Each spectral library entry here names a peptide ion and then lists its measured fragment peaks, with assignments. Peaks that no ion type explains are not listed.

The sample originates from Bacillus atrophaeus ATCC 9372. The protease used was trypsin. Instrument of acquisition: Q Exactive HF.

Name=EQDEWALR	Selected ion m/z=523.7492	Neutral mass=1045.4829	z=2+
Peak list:
84.045[38.8] <imm E-H2O>
86.097[45.5] <imm L/I>
102.055[31.7] <a1>
159.092[20.9] <imm W>
175.119[80.7] <y1>
217.081[9.1] <int. DE-CO>
240.097[66.5] <b2-H2O>
245.076[38.2] <int. DE>
258.108[5.9] <b2>
288.202[50.5] <y2>
342.212[6.3] <y3-NH3>
355.123[38.9] <b3-H2O>
359.239[100.0] <y3>
450.221[12.0] <y7-H2O++>
545.319[84.4] <y4>
656.347[19.6] <y5-H2O>
670.248[8.1] <b5-H2O>
674.362[37.4] <y5>
789.388[86.7] <y6>
900.412[6.8] <y7-NH3>
Confidence: confident, 99%

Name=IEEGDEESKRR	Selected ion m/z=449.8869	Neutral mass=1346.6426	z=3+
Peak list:
175.119[28.3] <y1>
215.138[35.9] <a2>
402.717[48.5] <y6++>
488.744[25.0] <y8++>
544.263[29.3] <y9-H2O++>
553.264[74.9] <y9++>
608.778[41.4] <y10-H2O++>
617.785[100.0] <y10++>
Confidence: confident, 99%

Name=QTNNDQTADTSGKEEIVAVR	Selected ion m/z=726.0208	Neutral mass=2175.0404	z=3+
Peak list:
175.119[57.3] <y1>
444.289[31.7] <y4>
557.370[35.1] <y5>
686.419[38.4] <y6>
687.860[61.9] <y13++>
720.015[100.0] <p-H2O+++>
729.379[23.1] <y14-H2O++>
738.383[72.4] <y14++>
793.903[47.0] <y15-NH3++>
815.457[65.1] <y7>
859.922[31.6] <y16++>
1000.572[37.2] <y9>
1087.607[32.9] <y10>
1303.689[27.6] <y12>
Confidence: confident, 99%

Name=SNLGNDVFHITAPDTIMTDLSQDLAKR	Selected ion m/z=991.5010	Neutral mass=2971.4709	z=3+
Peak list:
213.086[10.2] <int. PD>
296.122[23.0] <int. PDT-H2O>
314.133[24.8] <int. PDT>
374.247[10.0] <y3>
465.770[14.2] <y8++>
487.332[27.6] <y4>
573.808[20.7] <y10++>
602.360[16.0] <y5>
639.327[19.7] <y11++>
675.333[12.5] <b13-NH3++>
730.423[22.4] <y6>
782.866[23.4] <b15-H2O++>
783.374[26.9] <b15-NH3++>
791.880[15.7] <b15++>
817.450[84.4] <y7>
839.410[11.9] <b16-H2O++>
848.409[10.8] <b16++>
852.435[23.5] <y15++>
930.537[45.6] <y8>
938.484[16.6] <y17++>
956.454[11.1] <a9>
984.448[17.9] <b9>
985.820[12.7] <p-NH3+++>
1045.559[61.0] <y9>
1063.541[16.5] <y19++>
1097.534[24.1] <b10>
1137.062[14.3] <y20++>
1146.608[100.0] <y10>
1251.610[22.3] <b12-H2O>
1269.617[73.3] <b12>
1277.652[93.5] <y11>
1329.641[13.6] <y24++>
1390.716[13.8] <y12>
1564.716[11.9] <b15-H2O>
1582.756[14.2] <b15>
1695.807[11.1] <b16>
1703.855[21.6] <y15>
1875.920[10.6] <y17>
Confidence: confident, 99%